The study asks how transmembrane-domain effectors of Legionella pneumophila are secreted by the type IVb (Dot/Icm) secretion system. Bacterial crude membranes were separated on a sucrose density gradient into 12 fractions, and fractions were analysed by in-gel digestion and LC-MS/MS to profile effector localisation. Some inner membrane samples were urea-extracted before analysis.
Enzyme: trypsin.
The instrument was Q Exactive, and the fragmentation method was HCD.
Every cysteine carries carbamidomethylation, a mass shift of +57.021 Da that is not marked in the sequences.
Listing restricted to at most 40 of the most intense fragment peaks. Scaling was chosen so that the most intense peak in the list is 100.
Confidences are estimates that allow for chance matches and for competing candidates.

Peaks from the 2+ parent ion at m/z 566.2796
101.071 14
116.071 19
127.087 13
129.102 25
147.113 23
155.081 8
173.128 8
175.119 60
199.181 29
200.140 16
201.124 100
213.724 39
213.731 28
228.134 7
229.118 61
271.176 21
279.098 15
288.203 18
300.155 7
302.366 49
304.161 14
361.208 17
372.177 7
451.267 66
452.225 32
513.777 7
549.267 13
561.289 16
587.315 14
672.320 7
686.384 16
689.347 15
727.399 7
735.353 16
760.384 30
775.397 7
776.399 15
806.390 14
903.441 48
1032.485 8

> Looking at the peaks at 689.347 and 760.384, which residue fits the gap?
Here the gap is 71.037, a match for alanine (A) with its residue mass of 71.037.

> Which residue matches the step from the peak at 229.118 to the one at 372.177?
The interval measures 143.059 and matches glutamate (E) with methylation, residue mass 143.058.

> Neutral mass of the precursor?
With 1.00728 as the proton mass, (m/z − 1.00728) × 2 = 1130.545 Da.

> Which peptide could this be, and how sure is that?
VEE(+14.02)AQAEVDK, 0.90

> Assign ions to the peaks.
immonium Q at 101.07, y1-H2O at 129.10, y1 at 147.11, a2 at 201.12, b2 at 229.12, int. AEV at 300.16, y3 at 361.21, b3 at 372.18, y8++ at 452.23, y5 at 561.29, y6-NH3 at 672.32, y6 at 689.35, y7 at 760.38, y8 at 903.44, y9 at 1032.49